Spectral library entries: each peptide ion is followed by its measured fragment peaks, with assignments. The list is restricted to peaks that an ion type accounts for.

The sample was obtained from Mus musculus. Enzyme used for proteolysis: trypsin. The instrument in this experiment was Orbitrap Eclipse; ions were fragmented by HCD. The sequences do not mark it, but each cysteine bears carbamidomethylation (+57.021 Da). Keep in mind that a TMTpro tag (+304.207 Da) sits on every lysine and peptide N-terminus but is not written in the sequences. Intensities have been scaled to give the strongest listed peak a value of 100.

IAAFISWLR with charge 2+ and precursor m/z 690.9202
<pre>
120.081|19 [imm. F]
158.092|10 [y1-NH3]
159.092|64 [imm. W]
175.119|99 [y1]
271.177|25 [y2-NH3]
288.203|16 [y2]
290.150|14 [AAF internal]
305.215|37 [intact tag]
387.204|9 [ISW internal]
390.304|51 [a1]
403.234|6 [AAFI internal]
418.299|82 [b1]
457.256|21 [y3-NH3]
474.283|10 [y3]
489.337|31 [b2]
544.289|13 [y4-NH3]
560.373|62 [b3]
561.315|25 [y4]
674.399|12 [y5]
679.449|10 [a4]
681.915|24 [precursor-H2O(2+)]
707.442|100 [b4]
792.530|7 [a5]
820.526|43 [b5]
821.468|12 [y6]
889.547|36 [b6-H2O]
892.503|31 [y7]
907.558|54 [b6]
963.541|100 [y8]
1075.627|15 [b7-H2O]
1076.626|19 [b7-H2O M+1]
</pre>
Match probability: 99%

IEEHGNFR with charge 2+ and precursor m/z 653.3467
<pre>
110.071|34 [imm. H]
120.081|6 [imm. F]
158.092|7 [y1-NH3]
175.119|33 [y1]
305.161|10 [y2-NH3]
305.215|17 [intact tag]
309.131|10 [HGN internal]
322.188|13 [y2]
378.141|8 [EEH-H2O internal]
390.304|13 [a1]
396.152|8 [EEH internal]
407.225|20 [b4(2+)]
418.299|21 [b1]
419.204|15 [y3-NH3]
435.736|17 [b5(2+)]
436.231|6 [y3]
456.199|12 [HGNF internal]
492.758|23 [b6(2+)]
493.252|25 [y4]
547.342|25 [b2]
566.292|7 [b7(2+)]
613.284|22 [y5-NH3]
630.311|100 [y5]
644.834|7 [precursor-NH3(2+)]
648.389|9 [a3]
676.384|37 [b3]
742.328|7 [y6-NH3]
759.353|46 [y6]
813.442|8 [b4]
888.395|23 [y7]
</pre>
Match probability: 99%